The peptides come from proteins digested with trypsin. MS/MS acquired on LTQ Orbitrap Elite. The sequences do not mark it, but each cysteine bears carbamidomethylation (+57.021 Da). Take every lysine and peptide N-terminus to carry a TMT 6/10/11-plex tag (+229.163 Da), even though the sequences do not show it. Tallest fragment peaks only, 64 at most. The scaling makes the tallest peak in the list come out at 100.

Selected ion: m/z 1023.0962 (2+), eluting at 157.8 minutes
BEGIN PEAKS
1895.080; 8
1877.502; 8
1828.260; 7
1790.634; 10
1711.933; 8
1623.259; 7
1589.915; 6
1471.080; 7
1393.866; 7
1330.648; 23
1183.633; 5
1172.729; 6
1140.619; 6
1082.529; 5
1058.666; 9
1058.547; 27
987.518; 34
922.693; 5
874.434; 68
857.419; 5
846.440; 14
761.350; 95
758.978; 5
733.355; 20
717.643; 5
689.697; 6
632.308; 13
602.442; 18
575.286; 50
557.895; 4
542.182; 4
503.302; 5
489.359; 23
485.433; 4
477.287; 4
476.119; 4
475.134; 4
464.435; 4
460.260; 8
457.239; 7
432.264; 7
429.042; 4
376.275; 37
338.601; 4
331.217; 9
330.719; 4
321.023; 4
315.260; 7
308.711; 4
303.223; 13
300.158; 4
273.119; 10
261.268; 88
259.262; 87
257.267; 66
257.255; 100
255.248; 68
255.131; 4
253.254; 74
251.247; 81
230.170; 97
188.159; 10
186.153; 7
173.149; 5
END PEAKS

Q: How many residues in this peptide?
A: Length: 15 residues.

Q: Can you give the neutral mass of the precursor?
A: 2044.178 Da. Working: subtract the proton mass 1.00728 from the m/z, then multiply by 2.

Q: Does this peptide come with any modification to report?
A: Yes, it carries deamidation on N3.

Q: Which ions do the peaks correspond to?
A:
cleaved tag	230.17
internal-TGN	273.12
internal-GEL	300.16
a1	303.22
b1	331.22
y1	376.28
a2	432.26
b2	460.26
y2	489.36
b3	575.29
y3	602.44
b4	632.31
a5	733.36
b5	761.35
a6	846.44
b6	874.43
b7	987.52
b8	1058.55
y8	1058.67

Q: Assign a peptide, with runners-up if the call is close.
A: TEN[+0.9840]GELIATGNLLLK
ID confidence: high

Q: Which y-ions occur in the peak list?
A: y1, y2, y3 and y8.